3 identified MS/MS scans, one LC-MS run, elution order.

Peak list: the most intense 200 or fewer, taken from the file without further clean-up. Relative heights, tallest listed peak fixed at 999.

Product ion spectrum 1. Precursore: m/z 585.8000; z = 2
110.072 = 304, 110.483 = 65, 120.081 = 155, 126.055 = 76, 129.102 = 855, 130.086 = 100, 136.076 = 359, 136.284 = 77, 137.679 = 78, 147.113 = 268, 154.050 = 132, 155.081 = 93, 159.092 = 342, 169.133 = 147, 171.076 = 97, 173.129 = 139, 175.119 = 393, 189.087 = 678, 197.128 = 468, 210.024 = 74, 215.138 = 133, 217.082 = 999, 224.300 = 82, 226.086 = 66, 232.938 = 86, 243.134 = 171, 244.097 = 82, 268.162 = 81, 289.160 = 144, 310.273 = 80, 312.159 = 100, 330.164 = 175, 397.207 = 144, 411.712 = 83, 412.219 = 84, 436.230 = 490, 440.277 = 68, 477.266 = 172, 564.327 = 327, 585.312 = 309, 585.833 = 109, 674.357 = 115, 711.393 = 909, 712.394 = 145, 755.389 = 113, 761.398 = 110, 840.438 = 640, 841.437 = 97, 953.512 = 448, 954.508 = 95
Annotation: 120.081: imm(F), 175.119: y1, 189.087: a2, 215.138: int EL-CO, 217.082: b2, 243.134: int EL, 289.160: y2, 312.159: b3-H2O, 330.164: b3, 411.712: y6-H2O(2+), 436.230: y3, 477.266: y7(2+), 564.327: y4, 711.393: y5, 712.394: y5+i, 840.438: y6, 841.437: y6+i, 953.512: y7, 954.508: y7+i
First choice: SELEFKFNR as its M+1 isotope - 0.99
Explained intensity: 55%
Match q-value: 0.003
From protein: N-acetylneuraminate-9-phosphate synthase (NANS, Q9NR45)
Position in protein: 56-64
Taxon: Homo sapiens

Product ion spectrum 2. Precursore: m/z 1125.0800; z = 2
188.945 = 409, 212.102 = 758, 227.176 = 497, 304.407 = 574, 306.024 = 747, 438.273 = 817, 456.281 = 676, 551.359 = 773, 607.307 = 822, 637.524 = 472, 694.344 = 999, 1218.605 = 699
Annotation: 212.102: int PN, 227.176: b2, 438.273: b4-H2O, 456.281: b4, 551.359: b5-H2O, 607.307: y5, 694.344: y6, 1218.605: y11
First choice: LIQTIWTSSPNDVVSPSEFK as its M+1 isotope - 0.90
Explained intensity: 73%
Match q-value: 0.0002
From protein: Ubiquitin carboxyl-terminal hydrolase 2 (USP2, O75604)
Position in protein: 321-340
Taxon: Homo sapiens

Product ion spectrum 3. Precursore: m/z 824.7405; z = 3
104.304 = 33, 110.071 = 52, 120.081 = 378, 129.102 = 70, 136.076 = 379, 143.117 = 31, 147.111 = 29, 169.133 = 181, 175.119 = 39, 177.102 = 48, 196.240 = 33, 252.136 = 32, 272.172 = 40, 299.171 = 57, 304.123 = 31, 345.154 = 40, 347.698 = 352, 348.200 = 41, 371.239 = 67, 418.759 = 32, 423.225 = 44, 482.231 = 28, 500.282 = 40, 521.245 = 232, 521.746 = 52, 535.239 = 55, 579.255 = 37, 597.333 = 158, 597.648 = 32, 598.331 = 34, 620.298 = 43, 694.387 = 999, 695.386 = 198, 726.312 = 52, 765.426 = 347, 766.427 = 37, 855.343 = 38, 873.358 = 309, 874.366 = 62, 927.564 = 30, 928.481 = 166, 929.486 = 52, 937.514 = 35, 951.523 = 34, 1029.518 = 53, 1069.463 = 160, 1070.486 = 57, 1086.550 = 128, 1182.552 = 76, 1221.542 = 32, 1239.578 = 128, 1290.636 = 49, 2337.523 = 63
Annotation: 110.071: imm(H), 120.081: imm(F), 136.076: imm(Y), 175.119: y1, 252.136: b2-H2O, 272.172: y2, 299.171: y5(2+), 347.698: y6(2+), 348.200: y6(2+)+i, 371.239: y3, 423.225: int PPEV, 500.282: y4, 535.239: b9(2+), 579.255: b5, 597.333: y5, 598.331: y5+i, 620.298: b11(2+), 694.387: y6, 695.386: y6+i, 726.312: b6, 765.426: y7, 766.427: y7+i, 855.343: b7-H2O, 873.358: b7, 874.366: b7+i, 928.481: y8, 929.486: y8+i, 1029.518: y9, 1069.463: b9, 1086.550: y10, 1182.552: b10, 1239.578: b11, 1290.636: y12
First choice: [Acetyl]-LNDGHFM[Oxidation]PVLGFGTYAPPEVPR - 0.85; or other - 0.15
Mass error: +2.1 ppm
Explained intensity: 81%
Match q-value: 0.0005

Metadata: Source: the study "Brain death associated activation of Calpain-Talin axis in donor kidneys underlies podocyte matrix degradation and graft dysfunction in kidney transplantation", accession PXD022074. Sample source (organism): Homo sapiens. Experimental condition: run type: fraction series; material: kidney cortex biopsy, pooled; fraction: gel slice 16. Proteins were subjected to digestion with trypsin. Measurements were performed with Q Exactive HF as the instrument.